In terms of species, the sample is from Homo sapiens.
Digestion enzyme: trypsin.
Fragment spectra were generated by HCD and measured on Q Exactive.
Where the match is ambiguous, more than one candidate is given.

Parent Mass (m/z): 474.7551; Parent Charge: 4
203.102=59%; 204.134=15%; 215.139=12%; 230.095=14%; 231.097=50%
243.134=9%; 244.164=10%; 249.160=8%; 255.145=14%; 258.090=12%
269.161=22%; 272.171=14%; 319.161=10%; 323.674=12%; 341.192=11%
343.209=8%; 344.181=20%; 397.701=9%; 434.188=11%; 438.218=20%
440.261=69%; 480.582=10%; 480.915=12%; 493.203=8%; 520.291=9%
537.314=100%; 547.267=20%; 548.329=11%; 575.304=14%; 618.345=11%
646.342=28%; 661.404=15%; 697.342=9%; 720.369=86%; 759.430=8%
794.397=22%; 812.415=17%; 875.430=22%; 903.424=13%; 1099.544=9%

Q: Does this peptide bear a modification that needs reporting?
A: Yes. Modification(s): carbamidomethylation on C12.

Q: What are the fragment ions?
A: 272.171 = y2 +PR | 343.209 = y3 +A | 440.261 = y4 +P | 537.314 = y5 +P | 269.161 = y5^2 | 697.342 = y6 +C(cam) | 794.397 = y7 +P | 397.701 = y7^2 | 1099.544 = y10 +PHA | 720.369 = y13^2 +PSR | 480.582 = y13^3 | 231.097 = b2 +TE | 344.181 = b3 +L | 255.145 = y2-NH3 | 520.291 = y5-NH3 | 203.102 = a2 | 215.139 = int(EL-CO) | 230.095 = int(PC(cam)-CO) | 243.134 = int(EL) | 258.090 = int(PC(cam)) | 341.192 = int(PSR) | 575.304 = int(PSRPH) | 646.342 = int(PSRPHA) | 480.915 = y13^3+i

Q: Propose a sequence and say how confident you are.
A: TELLPSRPHAPC(cam)PPAPR
Match confidence: secure, 99%
Next best: none close